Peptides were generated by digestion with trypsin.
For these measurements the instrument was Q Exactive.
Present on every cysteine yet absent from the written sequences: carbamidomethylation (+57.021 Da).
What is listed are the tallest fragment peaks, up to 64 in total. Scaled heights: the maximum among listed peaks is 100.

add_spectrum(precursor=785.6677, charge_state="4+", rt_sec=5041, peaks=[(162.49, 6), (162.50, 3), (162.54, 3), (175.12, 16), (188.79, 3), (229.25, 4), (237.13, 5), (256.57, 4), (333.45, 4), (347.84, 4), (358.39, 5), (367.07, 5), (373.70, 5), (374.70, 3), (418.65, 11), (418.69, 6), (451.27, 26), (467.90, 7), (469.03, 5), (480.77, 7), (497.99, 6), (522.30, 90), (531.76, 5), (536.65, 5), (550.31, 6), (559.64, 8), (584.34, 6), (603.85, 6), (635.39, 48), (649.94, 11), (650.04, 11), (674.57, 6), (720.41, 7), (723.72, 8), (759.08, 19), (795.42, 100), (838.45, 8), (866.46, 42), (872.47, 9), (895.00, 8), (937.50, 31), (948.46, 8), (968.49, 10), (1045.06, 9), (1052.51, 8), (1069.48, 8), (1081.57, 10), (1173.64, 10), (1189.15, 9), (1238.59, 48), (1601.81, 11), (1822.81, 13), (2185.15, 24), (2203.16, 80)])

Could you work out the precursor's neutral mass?
The value is 3138.642 Da, the product of (m/z − 1.00728) and 4.

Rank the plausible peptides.
* NSKPVHTTILNPHVHLIGEDAACIAYIR 99%

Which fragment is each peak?
175.12 = y1; 451.27 = y3; 522.30 = y4; 635.39 = y5; 795.42 = y6; 866.46 = y7; 937.50 = y8; 1052.51 = y9; 1238.59 = y11; 1601.81 = y14; 1081.57 = y19 2+; 759.08 = y20 3+; 838.45 = b15 2+; 895.00 = b16 2+; 2203.16 = b20; 373.70 = b7-H2O 2+; 480.77 = b9-H2O 2+; 2185.15 = b20-H2O; 237.13 = VH internal

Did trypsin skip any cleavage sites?
None.

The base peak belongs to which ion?
The peak at m/z 795.42 is the ion y6, which here means the last 6 residues (CIAYIR), charge 1+.